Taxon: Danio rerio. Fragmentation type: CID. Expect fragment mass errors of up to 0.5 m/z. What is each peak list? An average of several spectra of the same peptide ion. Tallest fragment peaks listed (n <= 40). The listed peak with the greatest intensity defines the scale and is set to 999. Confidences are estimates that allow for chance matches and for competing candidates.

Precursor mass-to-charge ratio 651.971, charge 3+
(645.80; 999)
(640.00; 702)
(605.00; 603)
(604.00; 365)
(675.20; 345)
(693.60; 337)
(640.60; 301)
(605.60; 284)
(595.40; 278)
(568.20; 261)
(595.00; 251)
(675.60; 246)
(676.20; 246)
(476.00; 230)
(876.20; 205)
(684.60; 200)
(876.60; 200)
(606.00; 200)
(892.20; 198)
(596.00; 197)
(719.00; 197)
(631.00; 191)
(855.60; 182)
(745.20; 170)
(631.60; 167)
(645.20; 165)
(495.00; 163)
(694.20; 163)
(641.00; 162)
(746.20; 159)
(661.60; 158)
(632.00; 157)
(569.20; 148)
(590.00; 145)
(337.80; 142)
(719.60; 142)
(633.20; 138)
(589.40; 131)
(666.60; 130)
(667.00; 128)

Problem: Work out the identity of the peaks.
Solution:
ion	m/z
y4	476.00
y5	604.00
y6	675.20
y10²⁺	495.00
y12²⁺	605.60
y13²⁺	661.60
y14²⁺	719.00
y17²⁺	876.20
b7	745.20
b13²⁺	640.00
b14²⁺	675.60
parent-H2O³⁺	645.80

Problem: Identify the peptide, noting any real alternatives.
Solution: AMTTLNIGYGDAAAQDDAR
Match probability: 99%

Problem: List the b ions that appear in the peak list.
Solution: b7, b13 and b14.

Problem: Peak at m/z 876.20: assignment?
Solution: m/z 876.20 is identified as y17²⁺, representing the last 17 residues (TTLNIGYGDAAAQDDAR), charge 2+.